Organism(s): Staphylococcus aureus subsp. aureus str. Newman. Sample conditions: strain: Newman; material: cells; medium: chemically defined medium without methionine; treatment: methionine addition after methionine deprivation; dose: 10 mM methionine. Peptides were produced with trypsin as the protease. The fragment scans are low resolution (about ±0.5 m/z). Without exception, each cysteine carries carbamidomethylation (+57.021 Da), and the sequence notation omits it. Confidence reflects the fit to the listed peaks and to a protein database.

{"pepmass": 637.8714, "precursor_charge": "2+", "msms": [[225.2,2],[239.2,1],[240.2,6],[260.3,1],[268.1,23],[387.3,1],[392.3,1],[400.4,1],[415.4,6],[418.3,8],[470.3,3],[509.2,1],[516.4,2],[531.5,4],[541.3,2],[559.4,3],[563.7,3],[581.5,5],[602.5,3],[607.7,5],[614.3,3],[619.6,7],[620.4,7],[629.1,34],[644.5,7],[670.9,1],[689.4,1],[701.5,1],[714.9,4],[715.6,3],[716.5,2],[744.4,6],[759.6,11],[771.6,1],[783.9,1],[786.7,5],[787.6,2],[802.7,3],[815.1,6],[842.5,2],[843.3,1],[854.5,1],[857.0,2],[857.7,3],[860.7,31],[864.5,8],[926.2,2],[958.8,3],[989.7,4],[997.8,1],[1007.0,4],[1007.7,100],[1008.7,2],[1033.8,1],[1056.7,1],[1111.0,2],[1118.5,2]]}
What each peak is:
260.3: y2 +IK
418.3: y4 +GT
531.5: y5 +L
644.5: y6 +I
759.6: y7 +D
860.7: y8 +T
1007.7: y9 +F
268.1: b2 +[Delta:H(2)C(2)]-LQ
415.4: b3 +F
516.4: b4 +T
744.4: b6 +DI
857.7: b7 +L
989.7: y9-18
614.3: b5-17
629.1: precursor-18(2+)
1008.7: y9 13C
Candidates, best first:
* [Delta:H(2)C(2)]-LQFTDILGTIK (favoured)
Neutral mass: 1273.728 Da